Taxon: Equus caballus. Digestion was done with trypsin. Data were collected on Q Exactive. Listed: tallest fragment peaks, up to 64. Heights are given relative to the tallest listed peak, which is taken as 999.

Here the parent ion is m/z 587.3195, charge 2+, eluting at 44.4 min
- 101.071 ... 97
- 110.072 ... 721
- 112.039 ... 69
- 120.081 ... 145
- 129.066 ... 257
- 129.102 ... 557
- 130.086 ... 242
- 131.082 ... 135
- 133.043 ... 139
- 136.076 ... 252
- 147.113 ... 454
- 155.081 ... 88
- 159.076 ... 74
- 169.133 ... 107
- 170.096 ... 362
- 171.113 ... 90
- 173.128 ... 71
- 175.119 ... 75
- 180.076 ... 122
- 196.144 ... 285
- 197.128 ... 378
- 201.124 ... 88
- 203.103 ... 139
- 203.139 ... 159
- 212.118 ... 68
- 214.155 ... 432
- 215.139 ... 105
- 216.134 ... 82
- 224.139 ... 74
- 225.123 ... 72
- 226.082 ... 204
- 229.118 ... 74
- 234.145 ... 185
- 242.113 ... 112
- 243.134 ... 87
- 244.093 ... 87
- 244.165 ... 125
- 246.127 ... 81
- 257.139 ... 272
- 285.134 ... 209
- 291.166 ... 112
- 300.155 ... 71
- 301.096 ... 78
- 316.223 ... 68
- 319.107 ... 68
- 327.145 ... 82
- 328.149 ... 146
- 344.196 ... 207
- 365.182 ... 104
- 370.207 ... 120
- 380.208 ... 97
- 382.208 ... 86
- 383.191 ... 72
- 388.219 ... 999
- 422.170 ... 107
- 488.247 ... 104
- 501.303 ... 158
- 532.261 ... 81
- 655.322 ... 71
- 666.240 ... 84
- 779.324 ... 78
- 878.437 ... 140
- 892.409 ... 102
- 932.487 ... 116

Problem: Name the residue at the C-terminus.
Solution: Lysine (K).

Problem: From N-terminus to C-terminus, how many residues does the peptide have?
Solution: Number of residues: 11.

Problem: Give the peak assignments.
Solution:
y1 +K	147.113
y2 +S	234.145
y3 +G	291.166
y4 +P	388.219
y5 +L	501.303
y9	932.487
y1-H2O	129.102
y1-NH3	130.086
y2-H2O	216.134
y4-H2O	370.207
b2-H2O	224.139
b2-NH3	225.123
b4-H2O	382.208
b4-NH3	383.191
b6-H2O	655.322
a1	101.071
a2	214.155
int PGS	242.113
int GTC[Carbamidomethyl]-H2O	301.096
int GTC[Carbamidomethyl]	319.107
Imm-C(cam)	133.043

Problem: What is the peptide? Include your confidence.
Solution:
#1 QIGTC[Carbamidomethyl]ILPGSK | 99%

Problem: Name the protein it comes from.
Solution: Beta/alpha-defensin C-terminal domain-containing protein (A0A5F5PVM9), residues 49 to 59 (not unique: other genes encoding it, 1).

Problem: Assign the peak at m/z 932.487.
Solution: m/z 932.487 is labelled y9, which refers to the last 9 residues (GTCILPGSK), charge 1+.